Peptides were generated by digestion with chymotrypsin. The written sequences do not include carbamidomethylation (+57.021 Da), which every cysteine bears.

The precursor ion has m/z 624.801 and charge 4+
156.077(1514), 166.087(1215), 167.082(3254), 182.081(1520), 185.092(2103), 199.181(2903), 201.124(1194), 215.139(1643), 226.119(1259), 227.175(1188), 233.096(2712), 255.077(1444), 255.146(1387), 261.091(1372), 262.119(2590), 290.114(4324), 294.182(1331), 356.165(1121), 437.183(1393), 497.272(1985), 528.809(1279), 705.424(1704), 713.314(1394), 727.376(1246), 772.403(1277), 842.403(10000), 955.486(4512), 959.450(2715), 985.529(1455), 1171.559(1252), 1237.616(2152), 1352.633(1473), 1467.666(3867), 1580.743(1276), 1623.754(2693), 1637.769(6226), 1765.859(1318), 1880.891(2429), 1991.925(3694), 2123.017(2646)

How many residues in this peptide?
A total of 21 residues.

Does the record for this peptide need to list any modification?
Nope.

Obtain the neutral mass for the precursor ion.
Take the m/z, subtract 1.00728, multiply what remains by 4, and you get 2495.175 Da.

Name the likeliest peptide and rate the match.
EMLLEDKGLDDEDIERKVGEY
Reliability: very strong
Other possibilities: none

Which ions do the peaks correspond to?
[(842.403, "b7-NH3"), (1637.769, "y14"), (1467.666, "y12"), (1991.925, "y17-H2O"), (199.181, "int LL-CO"), (233.096, "a2"), (2123.017, "y18"), (1880.891, "y16"), (1237.616, "y10"), (497.272, "y8 2+"), (182.081, "y1"), (1352.633, "y11"), (713.314, "b6-H2O"), (261.091, "b2"), (1765.859, "y15"), (1580.743, "y13"), (227.175, "int LL"), (356.165, "b3-H2O")]

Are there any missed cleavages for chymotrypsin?
3 altogether: after L3, L4 and L9.

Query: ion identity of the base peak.
The peak at m/z 842.403 belongs to b7-NH3, i.e. the first 7 residues (EMLLEDK), charge 1+ after loss of ammonia.

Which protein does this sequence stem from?
SRRM2 protein homolog rsr-2 (rsr-2, Q9U213), residues 73 to 93.